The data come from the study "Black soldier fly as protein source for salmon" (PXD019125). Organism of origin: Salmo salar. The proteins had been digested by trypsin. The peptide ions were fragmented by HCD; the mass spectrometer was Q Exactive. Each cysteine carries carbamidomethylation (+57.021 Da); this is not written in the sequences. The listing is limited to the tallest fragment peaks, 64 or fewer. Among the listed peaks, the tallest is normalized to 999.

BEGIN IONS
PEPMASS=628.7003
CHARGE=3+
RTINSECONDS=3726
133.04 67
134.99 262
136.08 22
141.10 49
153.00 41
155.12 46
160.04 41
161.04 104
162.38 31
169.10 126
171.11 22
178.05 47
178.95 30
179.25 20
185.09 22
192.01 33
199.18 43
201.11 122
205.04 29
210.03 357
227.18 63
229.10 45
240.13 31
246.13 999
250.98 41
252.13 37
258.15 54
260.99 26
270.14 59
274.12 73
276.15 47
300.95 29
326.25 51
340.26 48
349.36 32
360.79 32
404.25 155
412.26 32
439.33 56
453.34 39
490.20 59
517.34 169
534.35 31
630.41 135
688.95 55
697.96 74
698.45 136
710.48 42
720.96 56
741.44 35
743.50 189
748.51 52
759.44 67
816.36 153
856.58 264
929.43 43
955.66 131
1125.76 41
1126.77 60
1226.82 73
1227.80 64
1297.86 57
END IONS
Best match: CITDPATGLVLLLLKEK 99%
Mods: only the fixed ones
Formula: C85H150N20O25S
Monoisotopic mass: 1883.0802 Da
Bond coverage: 13 of 16
Residues whose order the peaks leave open: C1-I2, T3-D4, E16-K17
Ions assigned:
133.04,a(1)
141.10,int PA-CO
169.10,int PA
171.11,int GL
199.18,int LL-CO
227.18,int LL
246.13,a(2)
252.13,int PAT-H2O
258.15,y(2)-H2O
270.14,int PAT
274.12,b(2)
276.15,y(2)
326.25,int LVL
340.26,int LLL
404.25,y(3)
439.33,int LVLL
453.34,int LLLL
490.20,b(4)
517.34,y(4)
630.41,y(5)
688.95,y(13)-H2O 2+
697.96,y(13) 2+
743.50,y(6)
816.36,b(8)
856.58,y(7)
929.43,b(9)
955.66,y(8)
1125.76,y(10)
1226.82,y(11)
1297.86,y(12)